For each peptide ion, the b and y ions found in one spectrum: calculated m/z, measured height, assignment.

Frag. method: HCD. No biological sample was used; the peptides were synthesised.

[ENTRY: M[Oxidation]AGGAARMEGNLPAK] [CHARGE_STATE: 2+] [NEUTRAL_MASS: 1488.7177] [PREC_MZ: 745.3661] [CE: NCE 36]
Ion m/z,abundance,Ion
147.113,35.01,y1
218.150,25.00,y2
219.080,10.00,b2
276.101,2.00,b3
315.203,100.00,y3
333.123,2.00,b4
404.160,2.00,b5
428.287,8.00,y4
474.705,2.00,b10(2+)
531.726,10.00,b11(2+)
588.268,4.00,b12(2+)
599.351,4.00,y6
631.298,2.00,b7
636.330,3.00,y13(2+)
671.848,6.00,y14(2+)
728.394,2.00,y7
891.381,4.00,b9
948.403,4.00,b10
1062.446,25.00,b11
1086.572,3.00,y10
1175.530,18.99,b12
1271.652,7.00,y13
1342.690,2.00,y14
1343.620,3.00,b14

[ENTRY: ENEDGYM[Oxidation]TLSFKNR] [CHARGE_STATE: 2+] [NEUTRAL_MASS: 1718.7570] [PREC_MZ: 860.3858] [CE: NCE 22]
Ion m/z,abundance,Ion
175.119,11.00,y1
244.093,10.00,b2
289.162,26.00,y2
373.135,7.00,b3
417.257,23.00,y3
488.162,18.01,b4
564.325,20.00,y4
616.808,100.00,y10(2+)
651.357,62.01,y5
674.322,31.01,y11(2+)
708.247,7.00,b6
738.843,35.01,y12(2+)
764.441,12.00,y6
795.865,34.01,y13(2+)
855.283,6.00,b7
865.489,33.01,y7
956.330,8.00,b8
1012.524,24.00,y8
1069.414,8.00,b9
1175.588,10.00,y9
1232.609,41.99,y10
1347.636,13.00,y11
1545.653,6.00,b13

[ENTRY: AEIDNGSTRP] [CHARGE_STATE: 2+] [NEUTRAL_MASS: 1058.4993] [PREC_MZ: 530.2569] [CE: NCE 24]
Ion m/z,abundance,Ion
116.071,22.00,y1
201.087,100.00,b2
314.171,22.00,b3
373.219,14.00,y3
430.217,58.98,y8(2+)
460.251,12.00,y4
517.273,40.99,y5
631.316,40.99,y6
746.343,93.99,y7
859.427,91.02,y8
944.443,18.01,b9

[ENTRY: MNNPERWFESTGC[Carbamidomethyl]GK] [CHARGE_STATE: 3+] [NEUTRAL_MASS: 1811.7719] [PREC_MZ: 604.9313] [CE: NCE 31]
Ion m/z,abundance,Ion
147.113,11.00,y1
204.134,14.00,y2
246.091,36.01,b2
360.134,9.00,b3
364.165,9.00,y3
421.186,18.01,y4
522.234,13.00,y5
609.266,30.00,y6
614.282,7.00,y10(2+)
678.804,7.00,y11(2+)
727.330,100.00,y12(2+)
738.309,18.01,y7
742.330,5.00,b6
784.352,52.98,y13(2+)
841.373,35.01,y14(2+)
885.377,4.00,y8
928.409,1.00,b7
1071.456,3.00,y9
1075.478,2.00,b8
1204.520,1.00,b9

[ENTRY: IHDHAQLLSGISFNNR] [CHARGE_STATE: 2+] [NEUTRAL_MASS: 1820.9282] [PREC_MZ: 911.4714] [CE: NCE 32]
Ion m/z,abundance,Ion
175.119,25.00,y1
251.150,43.75,b2
366.177,56.25,b3
503.236,18.75,b4
550.273,12.50,y4
574.273,31.25,b5
637.305,37.50,y5
702.332,37.50,b6
728.886,25.00,y13(2+)
786.400,37.50,y14(2+)
807.411,31.25,y7
815.416,37.50,b7
854.929,62.50,y15(2+)
894.443,100.00,y8
928.500,12.50,b8
1007.527,62.50,y9
1120.611,50.00,y10
1248.670,87.50,y11
1319.707,100.00,y12
1456.766,62.50,y13
1571.792,37.50,y14

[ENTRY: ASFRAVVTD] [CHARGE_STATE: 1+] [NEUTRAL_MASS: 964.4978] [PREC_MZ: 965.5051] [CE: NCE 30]
Ion m/z,abundance,Ion
334.161,8.00,y3
462.246,75.98,b4
533.283,21.00,b5
632.352,17.00,b6
731.420,37.99,b7
807.436,9.00,y7
832.468,100.00,b8

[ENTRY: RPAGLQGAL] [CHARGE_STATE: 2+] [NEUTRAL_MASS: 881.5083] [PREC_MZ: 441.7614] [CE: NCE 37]
Ion m/z,abundance,Ion
132.102,62.99,y1
203.139,14.00,y2
248.156,5.00,b5(2+)
254.161,3.00,b2
312.185,6.00,b6(2+)
325.198,4.00,b3
340.696,13.00,b7(2+)
382.220,35.01,b4
495.304,58.01,b5
623.362,22.00,b6
680.384,100.00,b7
751.421,17.00,b8

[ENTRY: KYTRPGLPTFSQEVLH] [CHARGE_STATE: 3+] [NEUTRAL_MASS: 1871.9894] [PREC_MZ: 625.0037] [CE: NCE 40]
Ion m/z,abundance,Ion
156.077,100.00,y1
269.161,18.01,y2
368.229,4.00,y3
457.266,2.00,b8(2+)
497.272,2.00,y4
507.790,2.00,b9(2+)
529.269,2.00,y9(2+)
549.314,4.00,b4
581.324,2.00,b10(2+)
624.840,4.00,b11(2+)
625.330,5.00,y5
712.362,5.00,y6
816.473,10.00,b7
859.467,4.00,b15(2+)
1014.573,2.00,b9